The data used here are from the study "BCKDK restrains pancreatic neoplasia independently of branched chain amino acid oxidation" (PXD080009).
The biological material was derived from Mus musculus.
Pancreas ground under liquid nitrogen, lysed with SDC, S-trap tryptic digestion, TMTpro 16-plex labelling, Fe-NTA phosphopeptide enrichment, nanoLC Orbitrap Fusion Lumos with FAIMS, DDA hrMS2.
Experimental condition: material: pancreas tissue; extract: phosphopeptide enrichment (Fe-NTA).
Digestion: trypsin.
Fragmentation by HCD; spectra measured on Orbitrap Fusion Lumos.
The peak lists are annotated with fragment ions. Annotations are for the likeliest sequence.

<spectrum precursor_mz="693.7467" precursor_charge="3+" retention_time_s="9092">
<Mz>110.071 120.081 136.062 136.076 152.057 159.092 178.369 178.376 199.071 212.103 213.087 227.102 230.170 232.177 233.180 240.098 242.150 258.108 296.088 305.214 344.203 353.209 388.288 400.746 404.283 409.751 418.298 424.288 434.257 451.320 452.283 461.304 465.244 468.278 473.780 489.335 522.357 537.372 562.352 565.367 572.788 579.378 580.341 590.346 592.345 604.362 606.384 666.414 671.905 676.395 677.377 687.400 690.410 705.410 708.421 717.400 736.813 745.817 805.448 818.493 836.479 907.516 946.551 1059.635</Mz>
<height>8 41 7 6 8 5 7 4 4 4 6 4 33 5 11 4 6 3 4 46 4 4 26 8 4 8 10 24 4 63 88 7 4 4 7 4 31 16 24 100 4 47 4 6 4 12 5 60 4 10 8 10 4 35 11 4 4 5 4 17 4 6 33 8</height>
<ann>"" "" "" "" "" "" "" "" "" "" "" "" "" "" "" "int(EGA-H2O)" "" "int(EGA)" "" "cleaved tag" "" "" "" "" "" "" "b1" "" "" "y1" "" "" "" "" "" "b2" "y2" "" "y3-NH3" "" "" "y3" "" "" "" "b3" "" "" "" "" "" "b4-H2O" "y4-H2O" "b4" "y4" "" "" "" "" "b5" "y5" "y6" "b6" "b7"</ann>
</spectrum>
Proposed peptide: [+304.2071]-LADTLQILAQEGAK[+304.2071] [high]
Theoretical neutral mass: 2078.2233 Da
Error: -2.4 ppm
Intensity explained: 39%
Cleavages seen: 13 of 13
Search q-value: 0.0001
Precursor neutral mass: 2078.218 Da
Residues whose order the peaks leave open: none